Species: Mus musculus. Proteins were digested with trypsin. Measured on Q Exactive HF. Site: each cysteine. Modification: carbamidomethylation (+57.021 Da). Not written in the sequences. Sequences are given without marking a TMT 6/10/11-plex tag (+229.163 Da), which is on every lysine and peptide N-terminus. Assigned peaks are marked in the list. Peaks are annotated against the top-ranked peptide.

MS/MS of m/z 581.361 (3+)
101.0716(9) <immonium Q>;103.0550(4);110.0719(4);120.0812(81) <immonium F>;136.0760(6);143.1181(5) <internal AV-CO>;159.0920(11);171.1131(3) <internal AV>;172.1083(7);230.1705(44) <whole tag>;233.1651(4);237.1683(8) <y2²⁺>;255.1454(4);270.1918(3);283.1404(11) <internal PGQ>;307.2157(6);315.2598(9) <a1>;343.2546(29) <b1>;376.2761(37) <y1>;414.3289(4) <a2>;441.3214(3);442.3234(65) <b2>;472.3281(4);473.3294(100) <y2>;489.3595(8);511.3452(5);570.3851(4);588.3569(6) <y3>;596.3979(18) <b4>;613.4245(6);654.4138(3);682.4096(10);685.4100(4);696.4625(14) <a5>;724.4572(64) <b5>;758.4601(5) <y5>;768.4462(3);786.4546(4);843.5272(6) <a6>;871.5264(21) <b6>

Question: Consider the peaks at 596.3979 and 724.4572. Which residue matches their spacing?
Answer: The interval measures 128.0593 and matches glutamine (Q), residue mass 128.0586.

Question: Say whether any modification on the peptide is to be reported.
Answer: No, there is none to report.

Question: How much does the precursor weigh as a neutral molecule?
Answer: A neutral mass of 1741.061 Da follows from (m/z − 1.00728) × 3.

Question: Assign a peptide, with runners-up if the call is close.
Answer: IVPGQFLAVDPK
Estimated confidence: very high, 99%

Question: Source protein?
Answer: Splicing factor 3B subunit 3 (Sf3b3, Q921M3), residues 115 to 126.

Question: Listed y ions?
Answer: y1, y2, y3 and y5.